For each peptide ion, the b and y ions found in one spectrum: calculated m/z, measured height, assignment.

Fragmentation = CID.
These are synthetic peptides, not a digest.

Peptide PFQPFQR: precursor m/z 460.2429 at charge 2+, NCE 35
175.119,15 (y1)
245.128,28 (b2)
274.153,2 (y4 2+)
303.178,4 (y2)
338.182,12 (y5 2+)
373.187,50 (b3)
411.716,5 (y6 2+)
450.246,5 (y3)
470.240,2 (b4)
547.299,100 (y4)
617.308,3 (b5)
675.357,52 (y5)
745.367,10 (b6)
822.426,8 (y6)

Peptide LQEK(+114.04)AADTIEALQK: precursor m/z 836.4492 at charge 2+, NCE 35
242.150,4 (b2)
275.171,7 (y2)
371.193,12 (b3)
388.255,14 (y3)
401.737,5 (y7 2+)
435.719,2 (b7 2+)
459.293,30 (y4)
486.243,1 (b8 2+)
494.769,4 (y9 2+)
530.288,4 (y10 2+)
542.785,8 (b9 2+)
588.335,30 (y5)
607.307,20 (b10 2+)
613.330,38 (b4)
642.825,7 (b11 2+)
651.357,16 (y11 2+)
684.367,33 (b5)
699.367,4 (b12 2+)
701.419,17 (y6)
715.878,45 (y12 2+)
755.405,21 (b6)
763.396,8 (b13 2+)
779.907,28 (y13 2+)
802.467,63 (y7)
870.432,26 (b7)
917.494,52 (y8)
971.479,10 (b8)
988.531,78 (y9)
1059.568,100 (y10)
1084.563,24 (b9)
1213.606,31 (b10)
1284.643,16 (b11)
1301.706,19 (y11)
1397.727,24 (b12)
1430.749,21 (y12)
1525.786,11 (b13)

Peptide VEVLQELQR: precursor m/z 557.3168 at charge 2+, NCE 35
175.119,12 (y1)
229.118,79 (b2)
303.178,32 (y2)
328.187,58 (b3)
337.185,3 (y5 2+)
393.727,3 (y6 2+)
416.262,29 (y3)
441.271,29 (b4)
443.261,36 (y7 2+)
507.783,11 (y8 2+)
545.304,54 (y4)
569.329,10 (b5)
673.363,100 (y5)
698.372,14 (b6)
786.447,83 (y6)
811.456,23 (b7)
885.515,98 (y7)
939.515,22 (b8)
1014.558,3 (y8)

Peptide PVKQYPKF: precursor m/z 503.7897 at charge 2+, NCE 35
166.086,11 (y1)
197.128,10 (b2)
227.145,1 (b4 2+)
277.652,3 (y4 2+)
294.181,6 (y2)
325.223,5 (b3)
341.682,1 (y5 2+)
357.203,3 (b6 2+)
391.234,16 (y3)
405.729,18 (y6 2+)
421.250,100 (b7 2+)
453.282,9 (b4)
455.263,19 (y7 2+)
554.297,9 (y4)
616.345,42 (b5)
682.356,15 (y5)
713.398,7 (b6)
810.451,46 (y6)
841.493,2 (b7)
909.519,6 (y7)

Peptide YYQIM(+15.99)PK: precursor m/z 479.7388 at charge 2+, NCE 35
244.166,9 (y2)
316.675,2 (y5 2+)
327.134,35 (b2)
391.201,12 (y3)
398.207,4 (y6 2+)
455.193,14 (b3)
504.285,33 (y4)
568.277,6 (b4)
632.344,100 (y5)
715.312,10 (b5)
795.407,7 (y6)

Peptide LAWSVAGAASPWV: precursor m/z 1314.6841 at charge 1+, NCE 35
401.218,11 (y3)
488.250,3 (y4)
628.345,5 (b6)
685.367,5 (b7)
687.346,19 (y7)
756.404,29 (b8)
758.383,19 (y8)
827.441,49 (b9)
857.452,5 (y9)
914.473,100 (b10)
944.484,5 (y10)
1011.526,5 (b11)
1130.563,8 (y11)
1197.605,38 (b12)

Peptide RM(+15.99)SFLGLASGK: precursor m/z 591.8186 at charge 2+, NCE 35
204.134,40 (y2)
291.166,80 (y3)
362.203,60 (y4)
532.309,40 (y6)
651.328,20 (b5)
708.350,40 (b6)
821.434,80 (b7)
892.471,100 (b8)
979.503,60 (b9)
1036.524,40 (b10)

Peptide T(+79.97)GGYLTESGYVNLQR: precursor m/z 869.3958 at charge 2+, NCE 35
296.064,6 (b3)
303.178,12 (y2)
416.262,22 (y3)
459.128,13 (b4)
468.749,2 (y8 2+)
530.305,100 (y4)
533.270,2 (y9 2+)
572.212,9 (b5)
583.794,3 (y10 2+)
629.373,43 (y5)
640.336,4 (y11 2+)
673.259,5 (b6)
721.867,22 (y12 2+)
750.378,8 (y13 2+)
778.889,4 (y14 2+)
792.436,23 (y6)
802.302,19 (b7)
849.458,67 (y7)
889.334,2 (b8)
936.490,62 (y8)
946.355,2 (b9)
1065.532,45 (y9)
1109.419,12 (b10)
1166.580,80 (y10)
1208.487,23 (b11)
1279.664,23 (y11)
1322.530,8 (b12)
1435.614,7 (b13)
1442.727,3 (y12)
1563.673,8 (b14)

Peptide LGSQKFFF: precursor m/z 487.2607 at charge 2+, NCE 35
166.086,44 (y1)
171.113,8 (b2)
258.145,5 (b3)
313.155,29 (y2)
331.187,1 (b6 2+)
358.692,1 (y5 2+)
386.203,6 (b4)
402.208,28 (y6 2+)
404.721,25 (b7 2+)
430.719,4 (y7 2+)
460.223,4 (y3)
514.298,8 (b5)
588.318,11 (y4)
661.367,29 (b6)
716.377,8 (y5)
803.409,25 (y6)
808.435,100 (b7)
860.430,21 (y7)

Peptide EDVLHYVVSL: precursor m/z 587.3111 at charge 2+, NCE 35
219.134,41 (y2)
245.077,1 (b2)
318.202,20 (y3)
344.145,1 (b3)
417.271,2 (y4)
428.714,2 (b7 2+)
457.229,2 (b4)
465.276,2 (y8 2+)
478.248,8 (b8 2+)
521.764,35 (b9 2+)
580.334,2 (y5)
594.288,2 (b5)
717.393,3 (y6)
757.352,5 (b6)
830.477,2 (y7)
856.420,49 (b7)
929.545,3 (y8)
955.488,100 (b8)
1042.520,15 (b9)

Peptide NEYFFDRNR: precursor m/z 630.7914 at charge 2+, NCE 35
244.093,10 (b2)
289.162,15 (y2)
354.183,3 (y5 2+)
407.156,33 (b3)
427.717,6 (y6 2+)
445.263,48 (y3)
486.714,4 (b7 2+)
509.249,100 (y7 2+)
543.736,13 (b8 2+)
554.225,10 (b4)
560.290,6 (y4)
573.770,12 (y8 2+)
701.293,3 (b5)
707.358,8 (y5)
816.320,14 (b6)
854.427,10 (y6)
972.421,5 (b7)
1017.490,5 (y7)
1086.464,7 (b8)

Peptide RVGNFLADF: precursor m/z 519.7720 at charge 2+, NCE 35
166.086,30 (y1)
256.177,2 (b2)
281.113,68 (y2)
287.658,2 (b5 2+)
313.198,2 (b3)
344.200,17 (b6 2+)
352.150,19 (y3)
379.719,13 (b7 2+)
427.241,8 (b4)
437.233,55 (b8 2+)
465.234,14 (y4)
574.310,28 (b5)
612.303,4 (y5)
687.394,53 (b6)
758.431,100 (b7)
783.367,2 (y7)
873.458,77 (b8)

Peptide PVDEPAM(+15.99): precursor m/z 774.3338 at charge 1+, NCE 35
237.090,5 (y2)
312.155,9 (b3)
334.143,100 (y3)
441.198,36 (b4)
463.186,6 (y4)
538.251,7 (b5)
578.213,7 (y5)
609.288,32 (b6)
677.281,2 (y6)